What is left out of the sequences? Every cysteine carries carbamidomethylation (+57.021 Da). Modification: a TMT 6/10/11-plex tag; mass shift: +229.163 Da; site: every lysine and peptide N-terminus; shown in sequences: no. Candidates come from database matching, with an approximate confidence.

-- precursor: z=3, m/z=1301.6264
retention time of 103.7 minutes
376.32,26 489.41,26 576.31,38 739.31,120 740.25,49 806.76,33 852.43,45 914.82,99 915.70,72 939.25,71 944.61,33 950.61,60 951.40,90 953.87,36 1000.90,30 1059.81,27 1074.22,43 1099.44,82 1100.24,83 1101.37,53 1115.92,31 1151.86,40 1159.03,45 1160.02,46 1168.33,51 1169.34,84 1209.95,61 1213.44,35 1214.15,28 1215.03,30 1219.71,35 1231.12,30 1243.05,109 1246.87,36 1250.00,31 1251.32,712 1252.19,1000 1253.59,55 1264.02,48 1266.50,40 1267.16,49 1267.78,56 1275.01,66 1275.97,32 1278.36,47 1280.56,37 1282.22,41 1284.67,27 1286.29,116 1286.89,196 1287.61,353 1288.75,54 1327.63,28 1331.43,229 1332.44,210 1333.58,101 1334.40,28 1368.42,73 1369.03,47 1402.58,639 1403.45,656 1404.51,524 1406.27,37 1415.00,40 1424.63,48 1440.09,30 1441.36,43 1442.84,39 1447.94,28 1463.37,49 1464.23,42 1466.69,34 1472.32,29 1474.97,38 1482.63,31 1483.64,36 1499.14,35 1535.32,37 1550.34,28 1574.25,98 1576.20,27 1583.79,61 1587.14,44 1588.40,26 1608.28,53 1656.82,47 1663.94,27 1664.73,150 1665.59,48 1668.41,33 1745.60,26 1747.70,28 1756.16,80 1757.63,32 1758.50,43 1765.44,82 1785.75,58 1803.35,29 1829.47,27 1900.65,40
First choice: SSWVM(ox)TCAYAPSGNFVACGGLDNICSIYSLK
Confidence in the match: 98%
Modifications: oxidation on M5
Elemental formula: C165[13C]8H266N40[15N]2O52S4
Theoretical neutral mass: 3901.8553 Da
Share of listed intensity explained: 39%
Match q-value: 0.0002
Source protein: Guanine nucleotide-binding protein G(I)/G(S)/G(T) subunit beta-2 (Gnb2, P62880)
Residues: 97-127
Neutral mass: 3901.857 Da
Peak annotations: 576.31 y3+; 739.31 y4+; 740.25 y4+ 13C; 852.43 y5+; 914.82 y14++; 1099.44 y7+; 1159.03 y19++; 1168.33 b8+; 1251.32 y21++; 1286.89 y22++; 1331.43 b9+; 1332.44 b9+ 13C; 1402.58 b24++ or b10+; 1403.45 y24++; 1424.63 y10-NH3+; 1483.64 y25++; 1664.73 b28++; 1757.63 b14+; 1758.50 b14+ 13C

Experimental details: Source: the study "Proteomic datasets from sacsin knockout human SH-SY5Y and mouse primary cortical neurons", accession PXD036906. The sample is from Mus musculus. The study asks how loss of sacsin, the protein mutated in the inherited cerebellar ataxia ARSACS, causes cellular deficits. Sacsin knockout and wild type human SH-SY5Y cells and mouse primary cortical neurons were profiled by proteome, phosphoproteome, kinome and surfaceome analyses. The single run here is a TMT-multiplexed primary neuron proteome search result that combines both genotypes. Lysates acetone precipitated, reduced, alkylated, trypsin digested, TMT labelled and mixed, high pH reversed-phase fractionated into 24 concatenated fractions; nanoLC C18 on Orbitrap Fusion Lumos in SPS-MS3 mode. The proteins underwent trypsin digestion. Note that fragmentation was by CID. Fragment tolerance: 0.5 m/z.